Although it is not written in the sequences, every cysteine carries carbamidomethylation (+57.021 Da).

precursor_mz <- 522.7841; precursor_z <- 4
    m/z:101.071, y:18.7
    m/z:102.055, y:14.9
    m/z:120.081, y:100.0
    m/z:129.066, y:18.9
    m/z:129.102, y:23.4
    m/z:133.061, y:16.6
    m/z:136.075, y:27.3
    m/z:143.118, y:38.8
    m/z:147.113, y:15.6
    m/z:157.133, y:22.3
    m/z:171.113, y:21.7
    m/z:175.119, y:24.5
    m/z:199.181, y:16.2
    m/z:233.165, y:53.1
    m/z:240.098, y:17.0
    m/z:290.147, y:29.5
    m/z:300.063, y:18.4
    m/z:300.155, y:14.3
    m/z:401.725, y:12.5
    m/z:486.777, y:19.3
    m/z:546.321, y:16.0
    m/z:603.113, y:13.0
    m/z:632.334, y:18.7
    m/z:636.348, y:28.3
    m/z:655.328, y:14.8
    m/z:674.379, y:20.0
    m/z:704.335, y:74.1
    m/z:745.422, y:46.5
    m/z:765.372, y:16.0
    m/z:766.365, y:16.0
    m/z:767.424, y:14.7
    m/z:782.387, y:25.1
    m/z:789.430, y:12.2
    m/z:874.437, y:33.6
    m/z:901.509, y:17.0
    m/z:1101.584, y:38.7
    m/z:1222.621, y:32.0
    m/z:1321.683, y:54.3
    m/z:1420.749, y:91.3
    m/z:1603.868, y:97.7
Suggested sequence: RPYTEGLGLEAVGIVKDDR 99%
PTMs: none
Precursor mass error: +3.0 ppm
Matched intensity: 33%
Cleavages seen: 11 of 18
Organism: Drosophila melanogaster
Measured neutral mass: 2087.107 Da
Order not fixed by the main ion series: R1-G6, V15-D17
Fragment matches:
m/z 175.119: y1
m/z 290.147: y2
m/z 632.334: y5
m/z 745.422: y6
m/z 401.725: y7(2+)
m/z 901.509: y8
m/z 486.777: y9(2+)
m/z 1101.584: y10
m/z 636.348: y12(2+)
m/z 704.335: b6
m/z 874.437: b8
m/z 300.155: int(EGL)
m/z 102.055: immonium E
m/z 136.075: immonium Y

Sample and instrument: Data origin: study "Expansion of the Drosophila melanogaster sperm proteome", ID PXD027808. The origin of the sample is Drosophila melanogaster. Recorded for this sample: strain: w1118; material: sperm from seminal vesicles; time: 7 days old; medium: cornmeal medium. Proteins were cut into peptides with trypsin. Run on Q Exactive.